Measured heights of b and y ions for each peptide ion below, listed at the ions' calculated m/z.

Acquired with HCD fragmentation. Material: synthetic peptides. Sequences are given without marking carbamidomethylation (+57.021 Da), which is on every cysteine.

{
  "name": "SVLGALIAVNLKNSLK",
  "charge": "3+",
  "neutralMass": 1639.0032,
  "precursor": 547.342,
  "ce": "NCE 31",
  "mzs": [147.113, 187.108, 260.197, 300.192, 347.229, 357.213, 408.751, 428.250, 458.285, 461.272, 493.803, 541.334, 550.345, 589.367, 590.377, 606.887, 642.406, 670.917, 702.451, 727.459, 816.494, 915.562, 986.599, 1099.683, 1212.767],
  "intensities": [12, 90, 3, 7, 4, 2, 3, 2, 9, 13, 26, 3, 44, 13, 3, 32, 23, 99, 9, 100, 34, 34, 74, 25, 3],
  "ion": ["y1+", "b2+", "y2+", "b3+", "y3+", "b4+", "y7++", "b5+", "y8++", "y4+", "y9++", "b6+", "y10++", "y5+", "b12++", "y11++", "y12++", "y13++", "y6+", "y14++", "y7+", "y8+", "y9+", "y10+", "y11+"]
}

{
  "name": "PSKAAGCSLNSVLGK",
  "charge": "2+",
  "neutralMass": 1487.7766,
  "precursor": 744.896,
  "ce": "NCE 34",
  "mzs": [147.113, 185.092, 204.134, 313.187, 317.218, 384.224, 416.287, 455.261, 503.319, 512.283, 537.256, 617.362, 652.853, 696.369, 817.478, 1034.530, 1105.567, 1172.573, 1176.604],
  "intensities": [71, 29, 100, 47, 69, 27, 18, 25, 20, 12, 14, 18, 37, 12, 14, 49, 45, 12, 49],
  "ion": ["y1+", "b2+", "y2+", "b3+", "y3+", "b4+", "y4+", "b5+", "y5+", "b6+", "b11++", "y6+", "y13++", "y14++", "y8+", "y10+", "y11+", "b12+", "y12+"]
}

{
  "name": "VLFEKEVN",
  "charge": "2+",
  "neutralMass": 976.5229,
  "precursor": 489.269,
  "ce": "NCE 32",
  "mzs": [133.061, 213.160, 232.129, 360.228, 383.193, 489.267, 618.309, 746.408, 765.378, 845.477, 878.462],
  "intensities": [41, 65, 6, 4, 8, 55, 45, 33, 100, 4, 22],
  "ion": ["y1+", "b2+", "y2+", "b3+", "y6++", "y4+", "y5+", "b6+", "y6+", "b7+", "y7+"]
}

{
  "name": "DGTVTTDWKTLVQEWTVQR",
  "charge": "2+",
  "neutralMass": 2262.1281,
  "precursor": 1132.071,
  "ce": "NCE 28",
  "mzs": [274.103, 689.373, 690.294, 787.428, 818.416, 876.373, 945.989, 946.474, 1045.542, 1074.558, 1105.516, 1158.627, 1259.674, 1387.769, 1573.849],
  "intensities": [20, 40, 40, 60, 20, 20, 60, 100, 60, 100, 40, 40, 100, 40, 40],
  "ion": ["b3+", "y5+", "b7+", "y12++", "y6+", "b8+", "y15++", "y7+", "y8+", "y18++", "b10+", "y9+", "y10+", "y11+", "y12+"]
}

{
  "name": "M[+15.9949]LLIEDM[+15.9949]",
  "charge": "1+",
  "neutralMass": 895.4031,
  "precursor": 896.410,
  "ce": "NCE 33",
  "mzs": [166.053, 261.127, 281.080, 374.211, 410.123, 487.295, 523.207, 616.337, 636.291],
  "intensities": [10, 66, 25, 100, 6, 6, 8, 2, 3],
  "ion": ["y1+", "b2+", "y2+", "b3+", "y3+", "b4+", "y4+", "b5+", "y5+"]
}

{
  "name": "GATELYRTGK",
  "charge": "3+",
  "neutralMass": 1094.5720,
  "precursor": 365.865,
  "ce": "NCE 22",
  "mzs": [129.066, 147.113, 230.114, 305.182, 312.677, 369.219, 433.740, 461.283, 484.264, 519.783, 624.346, 737.430, 866.473],
  "intensities": [12, 1, 2, 1, 5, 23, 24, 2, 100, 1, 10, 17, 2],
  "ion": ["b2+", "y1+", "b3+", "y3+", "y5++", "y6++", "y7++", "y4+", "y8++", "y9++", "y5+", "y6+", "y7+"]
}

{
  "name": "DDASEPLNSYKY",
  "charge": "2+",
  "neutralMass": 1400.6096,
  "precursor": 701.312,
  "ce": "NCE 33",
  "mzs": [182.081, 231.061, 302.098, 310.176, 389.130, 394.203, 442.729, 473.239, 518.173, 560.271, 674.314, 787.398, 884.451, 1013.494, 1100.526, 1171.563],
  "intensities": [23, 100, 38, 29, 12, 10, 8, 9, 2, 11, 16, 8, 84, 7, 14, 5],
  "ion": ["y1+", "b2+", "b3+", "y2+", "b4+", "y6++", "y7++", "y3+", "b5+", "y4+", "y5+", "y6+", "y7+", "y8+", "y9+", "y10+"]
}

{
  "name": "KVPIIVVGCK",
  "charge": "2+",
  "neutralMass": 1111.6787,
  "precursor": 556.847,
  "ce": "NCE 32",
  "mzs": [147.113, 228.171, 307.143, 325.223, 364.165, 443.265, 463.233, 492.799, 551.392, 562.302, 675.386, 788.470, 885.523, 984.591],
  "intensities": [2, 16, 3, 2, 13, 56, 19, 2, 1, 21, 42, 10, 100, 5],
  "ion": ["y1+", "b2+", "y2+", "b3+", "y3+", "y8++", "y4+", "y9++", "b5+", "y5+", "y6+", "y7+", "y8+", "y9+"]
}

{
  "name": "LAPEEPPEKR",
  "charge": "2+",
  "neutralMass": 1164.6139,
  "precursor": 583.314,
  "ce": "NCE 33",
  "mzs": [175.119, 185.128, 303.214, 313.685, 442.727, 491.254, 526.772, 529.309, 626.362, 755.405, 884.447, 981.500],
  "intensities": [3, 3, 6, 3, 1, 100, 7, 2, 33, 11, 6, 9],
  "ion": ["y1+", "b2+", "y2+", "y5++", "y7++", "y8++", "y9++", "y4+", "y5+", "y6+", "y7+", "y8+"]
}